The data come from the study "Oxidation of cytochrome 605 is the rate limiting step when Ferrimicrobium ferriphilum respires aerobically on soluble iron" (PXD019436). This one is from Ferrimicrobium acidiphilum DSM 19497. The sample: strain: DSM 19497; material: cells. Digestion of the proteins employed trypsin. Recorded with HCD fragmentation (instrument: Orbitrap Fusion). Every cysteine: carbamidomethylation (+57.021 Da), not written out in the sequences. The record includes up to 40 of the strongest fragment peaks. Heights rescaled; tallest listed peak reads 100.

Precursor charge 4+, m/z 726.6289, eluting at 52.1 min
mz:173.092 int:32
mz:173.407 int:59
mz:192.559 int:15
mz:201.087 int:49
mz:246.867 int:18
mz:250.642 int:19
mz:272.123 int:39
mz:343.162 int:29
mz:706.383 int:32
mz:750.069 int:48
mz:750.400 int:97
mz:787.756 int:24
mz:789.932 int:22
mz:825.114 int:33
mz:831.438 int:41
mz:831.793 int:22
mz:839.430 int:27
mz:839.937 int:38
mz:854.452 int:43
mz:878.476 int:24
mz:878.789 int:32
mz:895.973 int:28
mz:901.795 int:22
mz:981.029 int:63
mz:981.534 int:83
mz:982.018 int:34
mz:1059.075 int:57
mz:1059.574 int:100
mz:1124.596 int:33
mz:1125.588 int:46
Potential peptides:
1) AEAAAEIMGVGLLGQHGTIHETEIASVAK (0.90)
Precursor error: +0.2 ppm
Share of listed intensity explained: 70%
Cleavages seen: 9 of 28
Protein match: D-alanyl-D-alanine carboxypeptidase (FEAC_08450, A0A0D8FWD0)
Residues: 80-108
Species: Ferrimicrobium acidiphilum
Observed mass: 2902.486 Da
Residues whose order the peaks leave open: A1-E2, A5-E6, G9-V10, G11-L12, G14-K29
Fragment assignments:
m/z 1059.574: y21^2 13C
m/z 750.400: y22^3 13C
m/z 981.534: y19^2 13C
m/z 981.029: y19^2
m/z 1059.075: y21^2
m/z 201.087: b2
m/z 750.069: y22^3
m/z 854.452: y25^3
m/z 272.123: b3
m/z 839.937: y16^2 13C
m/z 1124.596: y22^2
m/z 706.383: y21^3
m/z 173.092: a2
m/z 343.162: b4
m/z 895.973: y17^2
m/z 839.430: y16^2
m/z 787.756: y23^3
m/z 901.795: y27^3